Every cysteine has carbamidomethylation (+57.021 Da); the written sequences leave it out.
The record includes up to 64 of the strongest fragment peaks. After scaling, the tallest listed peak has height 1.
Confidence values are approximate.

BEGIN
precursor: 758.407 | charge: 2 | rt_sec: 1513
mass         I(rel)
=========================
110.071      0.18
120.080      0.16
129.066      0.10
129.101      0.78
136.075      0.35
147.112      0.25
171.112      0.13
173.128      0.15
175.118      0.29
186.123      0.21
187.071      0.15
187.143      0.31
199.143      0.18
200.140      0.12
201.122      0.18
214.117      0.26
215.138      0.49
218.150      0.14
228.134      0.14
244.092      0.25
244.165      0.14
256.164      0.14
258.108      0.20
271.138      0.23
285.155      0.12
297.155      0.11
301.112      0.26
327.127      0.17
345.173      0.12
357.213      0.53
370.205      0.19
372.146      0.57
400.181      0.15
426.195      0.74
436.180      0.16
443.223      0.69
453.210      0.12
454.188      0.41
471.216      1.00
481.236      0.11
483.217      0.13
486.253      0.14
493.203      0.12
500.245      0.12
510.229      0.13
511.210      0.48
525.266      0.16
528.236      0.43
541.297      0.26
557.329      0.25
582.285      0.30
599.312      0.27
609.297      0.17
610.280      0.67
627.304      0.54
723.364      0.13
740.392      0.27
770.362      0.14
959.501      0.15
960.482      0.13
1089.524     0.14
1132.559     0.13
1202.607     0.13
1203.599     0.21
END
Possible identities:
1) TLVLECKDPEIAK (strong)
Intensity explained: 18%; Measured neutral mass: 1514.799 Da; Order not fixed by the main ion series: T1-L2, C6-D8, P9-I11
Peak annotations:
mz,ion
129.101,y1-H2O
215.138,b2
187.143,a2
557.329,y5
147.112,y1
201.122,y2-NH3
1089.524,y9
218.150,y2
1202.607,y10
960.482,y8
200.140,y2-H2O

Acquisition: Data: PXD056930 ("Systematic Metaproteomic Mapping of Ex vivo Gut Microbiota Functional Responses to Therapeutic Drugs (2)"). Enzymatic digestion was performed using trypsin. Mass spectrometer: Orbitrap Exploris 480. Fragmentation method: HCD.